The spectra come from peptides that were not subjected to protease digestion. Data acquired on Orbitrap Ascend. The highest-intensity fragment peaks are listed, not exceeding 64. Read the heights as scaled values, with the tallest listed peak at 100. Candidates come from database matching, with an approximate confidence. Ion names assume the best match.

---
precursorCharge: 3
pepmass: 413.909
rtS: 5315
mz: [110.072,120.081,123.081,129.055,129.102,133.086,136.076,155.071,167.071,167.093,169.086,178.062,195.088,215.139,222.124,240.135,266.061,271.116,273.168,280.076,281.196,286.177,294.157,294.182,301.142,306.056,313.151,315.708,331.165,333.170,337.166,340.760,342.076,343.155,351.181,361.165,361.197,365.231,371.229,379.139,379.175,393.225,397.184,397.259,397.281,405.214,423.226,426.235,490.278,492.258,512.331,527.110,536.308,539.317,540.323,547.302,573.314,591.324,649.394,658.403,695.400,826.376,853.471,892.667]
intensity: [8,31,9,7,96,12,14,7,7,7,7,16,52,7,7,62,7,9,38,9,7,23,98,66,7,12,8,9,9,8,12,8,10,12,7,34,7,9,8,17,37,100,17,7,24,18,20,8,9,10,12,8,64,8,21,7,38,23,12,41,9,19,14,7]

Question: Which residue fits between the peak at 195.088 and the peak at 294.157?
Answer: Subtraction gives 99.069, which matches the residue mass of valine (V) (99.068).

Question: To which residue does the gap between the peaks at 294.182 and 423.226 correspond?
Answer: The distance between the peaks is 129.044, which fits the residue mass of glutamate (E), 129.043.

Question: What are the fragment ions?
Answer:
294.182 → y2 +KF
423.226 → y3 +E
536.308 → y4 +L
649.394 → y5 +I
195.088 → b2 +GH
294.157 → b3 +V
393.225 → b4 +V
490.278 → b5 +P
591.324 → b6 +T
405.214 → y3-H2O
573.314 → b6-H2O
167.093 → a2
365.231 → a4
215.139 → int. TI
371.229 → int. LEK
110.072 → immonium H
120.081 → immonium F

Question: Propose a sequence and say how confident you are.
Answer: GHVVPTILEKF
Conf.: 99%